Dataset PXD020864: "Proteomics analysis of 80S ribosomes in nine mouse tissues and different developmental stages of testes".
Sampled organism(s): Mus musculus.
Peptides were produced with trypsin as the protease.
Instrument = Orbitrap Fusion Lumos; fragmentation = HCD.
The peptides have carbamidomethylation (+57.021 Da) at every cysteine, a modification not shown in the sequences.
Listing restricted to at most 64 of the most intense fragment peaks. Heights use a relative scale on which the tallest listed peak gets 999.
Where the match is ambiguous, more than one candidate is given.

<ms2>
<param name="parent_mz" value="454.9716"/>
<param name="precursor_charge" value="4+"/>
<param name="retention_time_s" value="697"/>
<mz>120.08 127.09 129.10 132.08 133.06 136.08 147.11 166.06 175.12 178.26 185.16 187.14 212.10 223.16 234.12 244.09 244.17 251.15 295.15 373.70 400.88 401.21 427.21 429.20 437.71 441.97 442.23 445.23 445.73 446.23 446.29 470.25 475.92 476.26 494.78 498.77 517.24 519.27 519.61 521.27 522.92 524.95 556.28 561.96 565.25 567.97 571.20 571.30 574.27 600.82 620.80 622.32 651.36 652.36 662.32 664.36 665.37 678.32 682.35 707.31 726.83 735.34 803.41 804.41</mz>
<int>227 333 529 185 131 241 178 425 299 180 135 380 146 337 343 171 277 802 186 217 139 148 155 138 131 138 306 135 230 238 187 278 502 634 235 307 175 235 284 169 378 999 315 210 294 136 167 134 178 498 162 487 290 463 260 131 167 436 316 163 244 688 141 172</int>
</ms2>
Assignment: LHPNDEDIHTANERR (very strong, 99%)
Modifications: none; Monoisotopic mass: 1815.8612 Da; Precursor mass error: -2.2 ppm; Matched intensity: 27%; Cleavages seen: 9 of 14; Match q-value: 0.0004; Taxon: Mus musculus
Annotated peaks:
175.12 → y1+
223.16 → a2+
251.15 → b2+
295.15 → y7+++
373.70 → y6++
442.23 → y7++
498.77 → y8++
522.92 → y13+++
556.28 → y9++
571.20 → int(PNDED)
620.80 → y10++
678.32 → y11++
726.83 → y12-NH3++
735.34 → y12++